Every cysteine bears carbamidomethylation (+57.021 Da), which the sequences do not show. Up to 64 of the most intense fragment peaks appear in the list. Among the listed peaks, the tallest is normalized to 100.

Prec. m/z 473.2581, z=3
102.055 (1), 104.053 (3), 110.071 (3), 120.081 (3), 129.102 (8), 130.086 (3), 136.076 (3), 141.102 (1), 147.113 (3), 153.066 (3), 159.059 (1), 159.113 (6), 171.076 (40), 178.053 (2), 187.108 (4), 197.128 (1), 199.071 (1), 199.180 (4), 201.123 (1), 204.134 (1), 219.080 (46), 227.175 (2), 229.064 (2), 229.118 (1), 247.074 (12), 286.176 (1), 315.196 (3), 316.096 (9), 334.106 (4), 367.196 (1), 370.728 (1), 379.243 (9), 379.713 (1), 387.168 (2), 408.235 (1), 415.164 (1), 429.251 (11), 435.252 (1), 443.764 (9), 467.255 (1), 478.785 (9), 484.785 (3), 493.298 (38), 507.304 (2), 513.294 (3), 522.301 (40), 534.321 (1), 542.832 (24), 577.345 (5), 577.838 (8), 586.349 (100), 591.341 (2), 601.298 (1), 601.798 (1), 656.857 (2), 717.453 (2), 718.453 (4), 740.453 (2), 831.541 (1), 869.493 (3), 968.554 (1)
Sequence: DMSVVEGGLRARK
Probability correct: 99%
Mods: none; Chemical formula: C58H104N20O19S; Precursor error: +1.2 ppm; Cleavages seen: 6 of 12; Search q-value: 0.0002; Taxon: Homo sapiens; Measured neutral mass: 1416.752 Da; Order not fixed by the main ion series: D1-M2, G7-R12
Assignments: 147.11 (y1), 379.24 (y7^2+), 443.76 (y8^2+), 493.30 (y9^2+), 542.83 (y10^2+), 586.35 (y11^2+), 247.07 (b2), 334.11 (b3), 129.10 (y1-H2O), 130.09 (y1-NH3), 740.45 (y7-NH3), 370.73 (y7-NH3^2+), 869.49 (y8-NH3), 435.25 (y8-NH3^2+), 968.55 (y9-NH3), 484.79 (y9-NH3^2+), 534.32 (y10-NH3^2+), 577.35 (y11-H2O^2+), 577.84 (y11-NH3^2+), 229.06 (b2-H2O), 316.10 (b3-H2O), 415.16 (b4-H2O), 219.08 (a2), 467.26 (prec-H2O^3+), 159.11 (internal SV-CO), 187.11 (internal SV), 201.12 (internal VE-CO), 229.12 (internal VE), 286.18 (internal SVV), 102.06 (immonium E), 104.05 (immonium M)

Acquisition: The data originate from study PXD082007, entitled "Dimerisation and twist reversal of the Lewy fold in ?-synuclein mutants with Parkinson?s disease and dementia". The origin of the sample is Homo sapiens. Sample conditions: material: brain; extract: sarkosyl-insoluble fraction; clinical group: Parkinson's disease; method: label-free LC-MS/MS, Q Exactive Plus. Digested with trypsin. Method used for fragmentation: HCD.